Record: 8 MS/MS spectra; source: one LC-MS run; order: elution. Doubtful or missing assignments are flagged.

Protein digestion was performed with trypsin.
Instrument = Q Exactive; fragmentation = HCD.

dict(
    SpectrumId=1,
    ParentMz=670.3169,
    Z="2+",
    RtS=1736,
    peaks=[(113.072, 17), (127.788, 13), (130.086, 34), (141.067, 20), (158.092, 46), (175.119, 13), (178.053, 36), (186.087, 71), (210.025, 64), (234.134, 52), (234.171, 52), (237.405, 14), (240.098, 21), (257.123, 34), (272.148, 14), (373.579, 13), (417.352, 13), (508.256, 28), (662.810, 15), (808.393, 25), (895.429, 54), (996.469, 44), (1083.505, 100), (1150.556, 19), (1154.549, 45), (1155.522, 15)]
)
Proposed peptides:
  NAASTSSNVTMTR (very high)
Explained peaks:
mz,ion
158.092,a2+
175.119,y1+
186.087,b2+
240.098,b3-NH3+
257.123,b3+
508.256,y4+
808.393,y7+
895.429,y8+
996.469,y9+
1083.505,y10+
1154.549,y11+

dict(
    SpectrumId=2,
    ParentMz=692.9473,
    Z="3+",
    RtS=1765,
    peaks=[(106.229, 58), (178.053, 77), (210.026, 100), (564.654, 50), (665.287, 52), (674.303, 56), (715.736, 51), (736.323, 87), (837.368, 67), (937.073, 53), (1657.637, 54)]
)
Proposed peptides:
  EGAC[+57.0215]SEQ[+0.9840]SSRM[+15.9949]TAMDNASK (very low)
Explained peaks:
mz,ion
665.287,y6+
736.323,y7+
837.368,y8+

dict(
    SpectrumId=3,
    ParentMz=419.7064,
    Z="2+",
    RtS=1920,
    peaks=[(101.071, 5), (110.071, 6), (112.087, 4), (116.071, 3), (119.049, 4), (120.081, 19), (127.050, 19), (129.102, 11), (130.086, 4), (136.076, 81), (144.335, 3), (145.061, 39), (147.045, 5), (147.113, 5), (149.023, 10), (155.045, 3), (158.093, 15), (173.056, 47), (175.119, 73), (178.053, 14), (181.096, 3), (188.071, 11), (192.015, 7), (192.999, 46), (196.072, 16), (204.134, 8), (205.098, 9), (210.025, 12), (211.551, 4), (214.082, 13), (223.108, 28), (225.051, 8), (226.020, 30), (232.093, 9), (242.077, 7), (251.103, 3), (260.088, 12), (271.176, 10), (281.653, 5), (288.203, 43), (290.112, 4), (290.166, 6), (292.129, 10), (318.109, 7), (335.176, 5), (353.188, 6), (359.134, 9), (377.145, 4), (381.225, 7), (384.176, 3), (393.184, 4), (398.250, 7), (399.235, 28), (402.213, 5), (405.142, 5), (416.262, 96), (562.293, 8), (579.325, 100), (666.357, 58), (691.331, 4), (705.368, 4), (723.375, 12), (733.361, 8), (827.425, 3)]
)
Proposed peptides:
  DGSYQLR (very high)
Explained peaks:
mz,ion
101.071,imm(Q)
112.087,imm(R-NH3)
136.076,imm(Y)
145.061,a2+
155.045,b2-H2O+
158.093,y1-NH3+
173.056,b2+
175.119,y1+
223.108,internal SY-CO
232.093,a3+
242.077,b3-H2O+
251.103,internal SY
260.088,b3+
271.176,y2-NH3+
281.653,y4-NH3++
288.203,y2+
290.166,y4++
292.129,internal YQ
353.188,y6-H2O++
398.250,y3-H2O+
399.235,y3-NH3+
405.142,b4-H2O+
416.262,y3+
562.293,y4-NH3+
579.325,y4+
666.357,y5+
705.368,y6-H2O+
723.375,y6+

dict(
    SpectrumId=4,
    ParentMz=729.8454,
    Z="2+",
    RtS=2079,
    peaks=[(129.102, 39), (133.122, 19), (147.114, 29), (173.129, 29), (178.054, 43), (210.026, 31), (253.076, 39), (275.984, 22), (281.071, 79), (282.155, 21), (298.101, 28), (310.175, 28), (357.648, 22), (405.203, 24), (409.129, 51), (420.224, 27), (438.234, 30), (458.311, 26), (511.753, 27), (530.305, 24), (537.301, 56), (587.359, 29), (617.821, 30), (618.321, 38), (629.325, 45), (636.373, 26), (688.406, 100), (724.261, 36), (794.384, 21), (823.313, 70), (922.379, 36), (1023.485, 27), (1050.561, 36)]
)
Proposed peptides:
  C[+39.9949]HQSNNVVVQYK (moderate)
Explained peaks:
mz,ion
129.102,y1-H2O+
147.114,y1+
253.076,a2+
281.071,b2+
310.175,y2+
409.129,b3+
420.224,y3-H2O+
438.234,y3+
537.301,y4+
636.373,y5+
823.313,b7+
922.379,b8+
1050.561,y9+

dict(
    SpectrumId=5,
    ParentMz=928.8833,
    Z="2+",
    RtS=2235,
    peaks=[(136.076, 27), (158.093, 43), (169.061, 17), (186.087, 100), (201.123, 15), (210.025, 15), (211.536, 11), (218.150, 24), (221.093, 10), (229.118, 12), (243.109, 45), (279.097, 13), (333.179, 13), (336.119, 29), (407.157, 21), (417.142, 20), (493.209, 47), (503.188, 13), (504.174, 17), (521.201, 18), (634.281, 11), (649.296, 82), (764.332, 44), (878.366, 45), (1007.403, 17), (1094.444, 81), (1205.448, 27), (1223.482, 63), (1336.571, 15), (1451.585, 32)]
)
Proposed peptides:
  NAGYDIESENN[+0.9840]GVC[+57.0215]DAK (high)
Explained peaks:
mz,ion
136.076,imm(Y)
158.093,a2+
169.061,b2-NH3+
186.087,b2+
201.123,y2-NH3+
218.150,y2+
221.093,internal GY
229.118,internal DI
243.109,b3+
279.097,internal YD
333.179,y3+
336.119,internal GYD
407.157,internal AGYD
493.209,y4+
503.188,b5-H2O+
504.174,b5-NH3+
521.201,b5+
634.281,b6+
649.296,y6+
764.332,y7+
878.366,y8+
1007.403,y9+
1094.444,y10+
1223.482,y11+
1336.571,y12+
1451.585,y13+

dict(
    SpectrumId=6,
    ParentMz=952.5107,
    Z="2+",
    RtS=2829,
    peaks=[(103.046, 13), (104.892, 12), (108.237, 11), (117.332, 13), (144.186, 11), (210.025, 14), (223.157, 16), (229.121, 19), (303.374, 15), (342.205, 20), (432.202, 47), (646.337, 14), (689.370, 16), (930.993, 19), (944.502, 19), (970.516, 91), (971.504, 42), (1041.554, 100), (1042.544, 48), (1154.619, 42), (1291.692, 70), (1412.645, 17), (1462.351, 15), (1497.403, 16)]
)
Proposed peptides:
  DLIN[+0.9840]RHIAPGTALVPC[+57.0215]R (high)
Explained peaks:
mz,ion
229.121,b2+
342.205,b3+
432.202,y3+
970.516,y9+
1041.554,y10+
1154.619,y11+
1291.692,y12+

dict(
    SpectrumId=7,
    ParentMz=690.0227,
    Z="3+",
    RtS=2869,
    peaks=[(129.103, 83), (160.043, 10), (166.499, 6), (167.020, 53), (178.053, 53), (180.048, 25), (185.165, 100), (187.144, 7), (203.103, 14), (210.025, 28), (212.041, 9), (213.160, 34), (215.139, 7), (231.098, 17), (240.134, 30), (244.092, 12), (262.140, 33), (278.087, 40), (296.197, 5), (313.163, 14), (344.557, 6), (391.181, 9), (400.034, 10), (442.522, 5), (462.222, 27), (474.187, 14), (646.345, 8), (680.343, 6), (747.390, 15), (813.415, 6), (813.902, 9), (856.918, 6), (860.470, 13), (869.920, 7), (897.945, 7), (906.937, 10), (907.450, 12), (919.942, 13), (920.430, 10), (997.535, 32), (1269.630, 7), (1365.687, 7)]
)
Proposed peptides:
  VLTEN[+0.9840]EIDRHLTAIAEKD (high)
Explained peaks:
mz,ion
185.165,a2+
213.160,b2+
262.140,y2+
296.197,b3-H2O+
391.181,y3+
462.222,y4+
646.345,y6+
747.390,y7+
813.415,y14++
860.470,y8+
919.942,y16-NH3++
997.535,y9+

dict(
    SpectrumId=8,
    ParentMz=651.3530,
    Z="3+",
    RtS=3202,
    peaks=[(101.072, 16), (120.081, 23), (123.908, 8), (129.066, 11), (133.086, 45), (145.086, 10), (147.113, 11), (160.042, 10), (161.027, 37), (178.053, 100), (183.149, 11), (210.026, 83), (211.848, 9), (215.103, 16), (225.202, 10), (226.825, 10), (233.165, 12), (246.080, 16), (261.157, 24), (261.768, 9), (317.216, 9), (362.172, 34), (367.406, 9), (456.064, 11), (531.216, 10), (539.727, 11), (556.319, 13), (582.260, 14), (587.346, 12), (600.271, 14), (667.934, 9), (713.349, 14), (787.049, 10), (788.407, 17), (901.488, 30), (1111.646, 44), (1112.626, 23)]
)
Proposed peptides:
  AGGSAGAQLQPLLDN[+0.9840]QIGLK (moderate)
  AGGSAGAQLQPLLDNQ[+0.9840]IGLK (very low)
Explained peaks (top candidate):
mz,ion
101.072,a2+
129.066,b2+
147.113,y1+
317.216,y3+
556.319,y10++
582.260,b8-H2O+
600.271,b8+
713.349,b9+
788.407,y7+
901.488,y8+
1111.646,y10+